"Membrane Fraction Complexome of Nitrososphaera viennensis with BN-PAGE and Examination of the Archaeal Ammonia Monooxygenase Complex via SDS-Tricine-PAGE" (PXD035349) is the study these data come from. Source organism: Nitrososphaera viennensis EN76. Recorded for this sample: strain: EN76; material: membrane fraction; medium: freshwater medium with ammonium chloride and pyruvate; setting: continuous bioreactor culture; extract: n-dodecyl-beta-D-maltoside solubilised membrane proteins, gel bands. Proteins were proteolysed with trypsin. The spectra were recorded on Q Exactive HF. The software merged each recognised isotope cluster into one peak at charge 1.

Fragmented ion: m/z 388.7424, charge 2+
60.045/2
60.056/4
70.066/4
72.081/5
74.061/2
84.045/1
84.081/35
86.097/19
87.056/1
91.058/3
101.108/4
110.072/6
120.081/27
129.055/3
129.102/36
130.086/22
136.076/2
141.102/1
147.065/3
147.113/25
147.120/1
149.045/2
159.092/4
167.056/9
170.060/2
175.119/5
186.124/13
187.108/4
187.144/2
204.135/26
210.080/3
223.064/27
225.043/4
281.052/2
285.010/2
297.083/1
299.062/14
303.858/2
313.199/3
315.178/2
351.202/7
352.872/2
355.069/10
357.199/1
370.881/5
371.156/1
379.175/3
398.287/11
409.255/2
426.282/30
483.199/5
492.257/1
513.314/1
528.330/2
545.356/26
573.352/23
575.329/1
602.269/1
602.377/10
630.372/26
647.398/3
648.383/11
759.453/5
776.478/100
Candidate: RVGLFGK
How sure: 95%
Modifications: none
Mass error: -0.3 ppm
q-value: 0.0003
Protein match: TPR repeat protein (NVIE_008090, A0A060HN84)
Observed mass: 775.470 Da
Order not fixed by the main ion series: R1-G3
Assignments:
72.081 → imm(V)
84.081 → imm(K-NH3)
86.097 → imm(L/I)
101.108 → imm(K)
120.081 → imm(F)
129.102 → y1-H2O
130.086 → y1-NH3
147.113 → y1
186.124 → y2-H2O
187.108 → y2-NH3
204.135 → y2
313.199 → b3
351.202 → y3
398.287 → a4
409.255 → b4-NH3
426.282 → b4
545.356 → a5
573.352 → b5
602.377 → a6
630.372 → b6
776.478 → precursor